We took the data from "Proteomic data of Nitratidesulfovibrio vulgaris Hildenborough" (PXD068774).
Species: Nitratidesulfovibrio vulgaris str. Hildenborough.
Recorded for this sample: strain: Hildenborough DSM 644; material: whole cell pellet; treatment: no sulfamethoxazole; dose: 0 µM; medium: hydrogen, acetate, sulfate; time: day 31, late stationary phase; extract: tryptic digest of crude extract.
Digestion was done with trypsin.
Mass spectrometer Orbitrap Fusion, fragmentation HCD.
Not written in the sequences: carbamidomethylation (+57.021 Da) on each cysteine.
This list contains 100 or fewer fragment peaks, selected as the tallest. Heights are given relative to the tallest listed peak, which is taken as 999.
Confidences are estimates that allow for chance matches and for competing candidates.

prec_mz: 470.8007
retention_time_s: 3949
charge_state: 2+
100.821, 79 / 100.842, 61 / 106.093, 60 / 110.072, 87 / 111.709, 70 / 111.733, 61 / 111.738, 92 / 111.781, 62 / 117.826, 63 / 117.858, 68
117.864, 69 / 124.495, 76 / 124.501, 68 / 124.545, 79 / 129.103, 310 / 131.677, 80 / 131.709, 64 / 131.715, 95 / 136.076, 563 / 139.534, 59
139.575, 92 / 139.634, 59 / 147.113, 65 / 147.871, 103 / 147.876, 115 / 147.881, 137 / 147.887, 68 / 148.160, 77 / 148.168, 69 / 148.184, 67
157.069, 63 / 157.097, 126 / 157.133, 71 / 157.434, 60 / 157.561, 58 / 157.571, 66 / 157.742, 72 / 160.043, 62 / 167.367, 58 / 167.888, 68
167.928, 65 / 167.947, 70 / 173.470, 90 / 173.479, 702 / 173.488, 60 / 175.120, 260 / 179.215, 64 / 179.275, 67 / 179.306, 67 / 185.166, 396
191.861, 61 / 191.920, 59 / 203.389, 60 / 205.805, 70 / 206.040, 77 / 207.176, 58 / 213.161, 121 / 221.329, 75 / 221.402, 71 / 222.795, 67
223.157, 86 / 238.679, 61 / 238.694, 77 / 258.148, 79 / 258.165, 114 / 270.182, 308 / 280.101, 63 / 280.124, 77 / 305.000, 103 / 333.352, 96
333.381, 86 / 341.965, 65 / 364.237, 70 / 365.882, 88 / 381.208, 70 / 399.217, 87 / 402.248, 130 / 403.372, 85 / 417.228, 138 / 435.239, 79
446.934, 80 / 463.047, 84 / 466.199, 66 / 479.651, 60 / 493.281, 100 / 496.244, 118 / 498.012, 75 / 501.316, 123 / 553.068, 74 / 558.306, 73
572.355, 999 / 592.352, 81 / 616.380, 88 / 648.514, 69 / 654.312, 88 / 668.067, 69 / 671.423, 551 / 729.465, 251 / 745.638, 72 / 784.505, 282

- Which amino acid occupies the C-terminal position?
  Arginine (R).

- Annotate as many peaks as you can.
  175.120	y(1) +R
402.248	y(3) +LN
501.316	y(4) +V
572.355	y(5) +A
671.423	y(6) +V
784.505	y(7) +L
157.097	b(2) +GV
270.182	b(3) +L
129.103	a(2)

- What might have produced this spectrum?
  * GVLVAVLNR, 99%

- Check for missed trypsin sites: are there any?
  Zero.

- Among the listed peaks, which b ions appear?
  b2 and b3.

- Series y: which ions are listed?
  y1, y3, y4, y5, y6 and y7.